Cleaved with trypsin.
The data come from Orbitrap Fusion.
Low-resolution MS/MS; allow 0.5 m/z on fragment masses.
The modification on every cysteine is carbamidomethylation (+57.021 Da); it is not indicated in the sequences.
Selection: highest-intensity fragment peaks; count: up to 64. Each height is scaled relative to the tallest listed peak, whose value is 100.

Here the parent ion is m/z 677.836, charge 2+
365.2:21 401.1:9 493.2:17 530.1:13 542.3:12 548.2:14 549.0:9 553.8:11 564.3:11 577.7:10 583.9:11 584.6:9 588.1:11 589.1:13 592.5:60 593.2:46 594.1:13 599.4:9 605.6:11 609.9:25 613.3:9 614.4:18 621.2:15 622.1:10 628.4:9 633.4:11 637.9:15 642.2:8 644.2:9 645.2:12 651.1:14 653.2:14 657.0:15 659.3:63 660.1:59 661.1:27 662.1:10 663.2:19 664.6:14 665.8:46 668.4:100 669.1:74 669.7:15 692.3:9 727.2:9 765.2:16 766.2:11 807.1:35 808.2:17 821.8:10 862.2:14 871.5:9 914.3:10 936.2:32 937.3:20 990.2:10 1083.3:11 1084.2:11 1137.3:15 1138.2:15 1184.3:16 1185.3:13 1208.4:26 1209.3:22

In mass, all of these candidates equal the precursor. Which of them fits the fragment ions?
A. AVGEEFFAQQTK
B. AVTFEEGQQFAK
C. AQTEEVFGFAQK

(B)

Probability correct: 0.99
Matched peaks: {"365.2": "y3", "401.1": "b4-H2O", "493.2": "y4", "530.1": "b5-H2O", "542.3": "y9(2+)", "548.2": "b5", "592.5": "y10(2+)", "621.2": "y5", "642.2": "y11(2+)", "668.4": "precursor-H2O(2+)", "807.1": "y7", "808.2": "y7 isotope", "862.2": "b8", "936.2": "y8", "937.3": "y8 isotope", "990.2": "b9", "1083.3": "y9", "1137.3": "b10", "1184.3": "y10", "1185.3": "y10 isotope", "1208.4": "b11", "1209.3": "b11 isotope"}